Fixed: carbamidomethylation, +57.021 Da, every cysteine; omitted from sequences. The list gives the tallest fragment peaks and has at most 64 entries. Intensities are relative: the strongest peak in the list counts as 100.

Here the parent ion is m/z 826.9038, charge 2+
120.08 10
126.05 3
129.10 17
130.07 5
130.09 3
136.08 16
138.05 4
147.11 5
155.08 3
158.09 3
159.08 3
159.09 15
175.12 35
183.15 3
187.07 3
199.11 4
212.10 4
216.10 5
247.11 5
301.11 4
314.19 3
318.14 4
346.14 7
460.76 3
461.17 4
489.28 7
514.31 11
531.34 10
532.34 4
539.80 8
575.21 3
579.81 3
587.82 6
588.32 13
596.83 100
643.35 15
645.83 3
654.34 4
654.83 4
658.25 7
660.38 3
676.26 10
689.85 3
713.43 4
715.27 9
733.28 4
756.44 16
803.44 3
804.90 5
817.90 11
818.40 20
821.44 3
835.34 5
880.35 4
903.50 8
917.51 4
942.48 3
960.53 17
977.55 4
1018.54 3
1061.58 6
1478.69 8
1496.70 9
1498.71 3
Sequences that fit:
* (pyro)-QYADNTGFLESLRR (very high)
Modifications: cyclisation to pyroglutamate on the N-terminus
Elemental formula: C72H109N21O24
Matched intensity: 79%
Bond coverage: 10 of 13
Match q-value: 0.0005
Marked peaks: 120.08 [Imm-F], 136.08 [Imm-Y], 158.09 [y1-NH3], 159.08 [int TG], 175.12 [y1], 187.07 [int AD], 216.10 [int NT], 247.11 [a2], 301.11 [int ADN], 314.19 [y2-NH3], 318.14 [a3], 346.14 [b3], 460.76 [y7++], 461.17 [b4], 489.28 [y8++], 514.31 [y4-NH3], 531.34 [y4], 539.80 [y9++], 575.21 [b5], 587.82 [y10-H2O++], 588.32 [y10-NH3++], 596.83 [y10++], 643.35 [y5-NH3], 645.83 [y11-NH3++], 654.34 [y11++], 654.83 [y11++ isotope], 658.25 [b6-H2O], 660.38 [y5], 676.26 [b6], 689.85 [y12++], 715.27 [b7-H2O], 733.28 [b7], 756.44 [y6-NH3], 817.90 [precursor-H2O++], 818.40 [precursor-NH3++], 880.35 [b8], 903.50 [y7-NH3], 960.53 [y8-NH3], 977.55 [y8], 1061.58 [y9-NH3], 1478.69 [b13]

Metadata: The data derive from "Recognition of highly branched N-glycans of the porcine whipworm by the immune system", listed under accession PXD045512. The sample analysed here came from Trichuris suis. SDS-PAGE band excised, reduced, alkylated, in-gel trypsin digestion; nano-LC on Acclaim PepMap C18 (25 cm) with acetonitrile/formic acid gradient; Q Exactive HF Orbitrap, positive mode, top-10 HCD data-dependent acquisition. Proteins were cut into peptides with trypsin.